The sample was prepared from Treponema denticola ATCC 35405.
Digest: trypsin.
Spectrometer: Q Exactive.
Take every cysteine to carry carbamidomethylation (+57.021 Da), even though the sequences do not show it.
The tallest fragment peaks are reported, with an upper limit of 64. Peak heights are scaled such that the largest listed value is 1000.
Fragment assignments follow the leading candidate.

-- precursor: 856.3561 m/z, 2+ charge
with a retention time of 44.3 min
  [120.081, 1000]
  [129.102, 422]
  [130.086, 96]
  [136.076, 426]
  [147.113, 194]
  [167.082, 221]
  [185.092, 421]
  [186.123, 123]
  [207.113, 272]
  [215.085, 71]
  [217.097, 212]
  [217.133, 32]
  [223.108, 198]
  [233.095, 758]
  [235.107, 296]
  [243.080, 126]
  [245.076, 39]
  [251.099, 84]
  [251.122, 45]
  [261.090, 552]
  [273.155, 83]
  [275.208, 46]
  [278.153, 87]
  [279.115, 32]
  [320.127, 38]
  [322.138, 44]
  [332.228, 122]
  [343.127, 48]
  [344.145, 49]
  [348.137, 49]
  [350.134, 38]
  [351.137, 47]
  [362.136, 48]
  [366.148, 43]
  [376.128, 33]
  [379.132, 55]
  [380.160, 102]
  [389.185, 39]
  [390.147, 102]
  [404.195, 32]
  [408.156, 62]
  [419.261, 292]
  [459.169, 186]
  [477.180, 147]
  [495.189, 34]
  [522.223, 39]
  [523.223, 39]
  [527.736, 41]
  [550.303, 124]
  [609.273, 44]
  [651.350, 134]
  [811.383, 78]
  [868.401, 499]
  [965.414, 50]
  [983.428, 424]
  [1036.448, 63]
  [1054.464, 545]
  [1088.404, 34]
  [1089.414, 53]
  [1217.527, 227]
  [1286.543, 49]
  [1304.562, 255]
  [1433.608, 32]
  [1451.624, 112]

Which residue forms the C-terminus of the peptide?
Lysine (K)

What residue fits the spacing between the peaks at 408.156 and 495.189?
The gap is 87.033, which matches serine (S), residue mass 87.032.

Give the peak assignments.
147.113 y1+, 275.208 y2+, 332.228 y3+, 419.261 y4+, 550.303 y5+, 651.350 y6+, 811.383 y7+, 868.401 y8+, 983.428 y9+, 1054.464 y10+, 527.736 y10++, 1217.527 y11+, 609.273 y11++, 1304.562 y12+, 1451.624 y13+, 261.090 b2+, 408.156 b3+, 495.189 b4+, 129.102 y1-H2O+, 130.086 y1-NH3+, 965.414 y9-H2O+, 1036.448 y10-H2O+, 1286.543 y12-H2O+, 1433.608 y13-H2O+, 243.080 b2-H2O+, 390.147 b3-H2O+, 477.180 b4-H2O+, 233.095 a2+, 380.160 a3+, 186.123 internal GK, 207.113 internal FS-CO, 217.097 internal FS-H2O, 235.107 internal FS, 251.122 internal MF-CO, 273.155 internal SGK, 279.115 internal MF, 320.127 internal TMS, 322.138 internal SYA, 348.137 internal MFS-H2O, 350.134 internal YAD, 366.148 internal MFS, 404.195 internal MSGK, 120.081 immonium F, 136.076 immonium Y

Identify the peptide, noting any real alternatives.
EMFSYADGCTMSGKK (99%)